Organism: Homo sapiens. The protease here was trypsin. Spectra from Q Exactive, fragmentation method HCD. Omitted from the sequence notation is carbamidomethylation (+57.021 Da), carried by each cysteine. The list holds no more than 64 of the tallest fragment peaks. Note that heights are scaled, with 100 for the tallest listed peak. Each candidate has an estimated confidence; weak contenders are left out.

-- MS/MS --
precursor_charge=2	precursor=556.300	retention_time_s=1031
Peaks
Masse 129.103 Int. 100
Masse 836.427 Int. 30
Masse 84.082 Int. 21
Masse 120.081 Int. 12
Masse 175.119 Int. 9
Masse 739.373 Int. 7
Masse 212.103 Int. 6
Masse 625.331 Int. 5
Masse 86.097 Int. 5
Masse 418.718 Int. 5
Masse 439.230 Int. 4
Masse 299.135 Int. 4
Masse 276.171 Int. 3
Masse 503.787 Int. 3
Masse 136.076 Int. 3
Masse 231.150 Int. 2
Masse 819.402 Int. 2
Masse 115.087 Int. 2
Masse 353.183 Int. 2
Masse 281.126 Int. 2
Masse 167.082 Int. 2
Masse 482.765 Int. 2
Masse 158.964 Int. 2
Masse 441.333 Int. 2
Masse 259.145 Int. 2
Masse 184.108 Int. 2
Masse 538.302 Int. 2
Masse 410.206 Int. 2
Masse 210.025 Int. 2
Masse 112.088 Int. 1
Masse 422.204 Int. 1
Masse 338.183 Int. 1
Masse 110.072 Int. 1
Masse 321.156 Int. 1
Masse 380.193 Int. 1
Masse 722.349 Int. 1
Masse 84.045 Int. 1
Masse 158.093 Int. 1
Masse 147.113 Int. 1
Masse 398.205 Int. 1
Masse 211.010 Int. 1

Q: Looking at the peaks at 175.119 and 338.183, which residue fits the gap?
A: The gap comes to 163.064. The residue that fits is tyrosine (Y), residue mass 163.063.

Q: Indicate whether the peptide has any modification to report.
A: No, there is none to report.

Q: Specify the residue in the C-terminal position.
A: Arginine, written R.

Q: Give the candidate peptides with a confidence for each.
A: FKPNSVTYR
P(correct): 99%
Not ruled out: none in contention

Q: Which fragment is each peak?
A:
84.082 imm K-NH3
112.088 imm R-NH3
120.081 imm F
136.076 imm Y
158.093 y1-NH3
175.119 y1
259.145 b2-NH3
276.171 b2
281.126 internal PNS-H2O
299.135 internal PNS
321.156 y2-NH3
338.183 y2
398.205 internal PNSV
410.206 y7-NH3^2
418.718 y7^2
422.204 y3-NH3
439.230 y3
482.765 y8^2
538.302 y4
625.331 y5
722.349 y6-NH3
739.373 y6
819.402 y7-NH3
836.427 y7

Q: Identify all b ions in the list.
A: b2.